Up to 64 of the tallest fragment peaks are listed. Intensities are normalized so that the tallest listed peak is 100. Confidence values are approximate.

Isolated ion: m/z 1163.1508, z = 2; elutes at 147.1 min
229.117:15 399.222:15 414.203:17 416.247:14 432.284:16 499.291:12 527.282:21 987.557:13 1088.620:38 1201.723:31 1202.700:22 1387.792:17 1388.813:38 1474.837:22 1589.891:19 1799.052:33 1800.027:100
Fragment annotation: 1088.620 -> y10; 1799.052 -> y17; 1201.723 -> y11; 1474.837 -> y14; 527.282 -> b5; 1387.792 -> y13; 432.284 -> y4; 229.117 -> int. LD; 399.222 -> b4; 987.557 -> y9; 499.291 -> a5
Hits:
1. LGLDQPLNSSVLTVEDIVATIK, fairly high
Intensity explained: 52%
Bond coverage: 8 of 21
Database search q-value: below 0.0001
Stretches of unproven order: L1-D4, P6-N8, S10-V11, V14-V18, A19-K22

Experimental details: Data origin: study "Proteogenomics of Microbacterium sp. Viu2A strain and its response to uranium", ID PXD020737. organism=Microbacterium sp. Conditions of this sample: strain: Viu2A. Cleavage enzyme: trypsin. Instrument | Q Exactive HF.